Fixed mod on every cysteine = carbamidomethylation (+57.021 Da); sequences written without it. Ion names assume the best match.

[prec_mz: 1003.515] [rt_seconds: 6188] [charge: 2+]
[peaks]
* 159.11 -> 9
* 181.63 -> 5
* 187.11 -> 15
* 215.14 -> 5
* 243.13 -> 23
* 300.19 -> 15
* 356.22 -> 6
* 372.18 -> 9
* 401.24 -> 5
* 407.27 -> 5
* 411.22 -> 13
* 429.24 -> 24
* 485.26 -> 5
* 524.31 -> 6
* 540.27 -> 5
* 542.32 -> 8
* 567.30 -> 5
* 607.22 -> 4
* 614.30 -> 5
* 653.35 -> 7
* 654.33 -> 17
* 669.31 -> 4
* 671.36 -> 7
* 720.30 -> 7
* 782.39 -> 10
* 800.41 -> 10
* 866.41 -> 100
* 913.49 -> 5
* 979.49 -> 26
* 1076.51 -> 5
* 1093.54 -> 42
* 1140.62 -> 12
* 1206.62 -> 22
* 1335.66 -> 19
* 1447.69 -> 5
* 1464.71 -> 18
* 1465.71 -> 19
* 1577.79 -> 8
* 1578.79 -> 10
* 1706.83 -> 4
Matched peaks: y7 866.41 | y9 1093.54 | y8 979.49 | b4 429.24 | int IE 243.13 | y10 1206.62 | y11 1335.66 | y12 M+1 1465.71 | y12 1464.71 | y5 654.33 | b3 300.19 | b2 187.11 | b4-H2O 411.22 | b10 1140.62 | b7 800.41 | y13 M+1 1578.79 | b7-H2O 782.39 | int ELE 372.18 | a2 159.11 | y13 1577.79 | b5 542.32 | b6-H2O 653.35 | b6 671.36 | int PDSCFL 720.30 | b5-H2O 524.31 | int IEL 356.22 | y4 567.30 | b8 913.49 | y12-NH3 1447.69 | y3 407.27 | int IELE 485.26 | y9-NH3 1076.51 | a4 401.24 | int IE-CO 215.14 | y14 1706.83 | int PDSCF 607.22
Suggested sequence: SVIELEELNLPDSCFLK
Reliability: near certain, 99%
PTMs: only the fixed ones; Share of listed intensity explained: 96%

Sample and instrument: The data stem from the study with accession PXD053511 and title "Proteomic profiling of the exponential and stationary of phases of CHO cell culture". Species sampled: Cricetulus griseus. Recorded for this sample: strain: CHO-K1GS (non-antibody producing); material: cell pellet; medium: CD FortiCHO with 4 mM L-glutamine; treatment: cycloheximide before harvest; dose: 100 µg/ml for 5 min; time: 96 h (exponential phase). Proteins were cut into peptides with trypsin. MS/MS on Orbitrap Eclipse, fragmentation by HCD.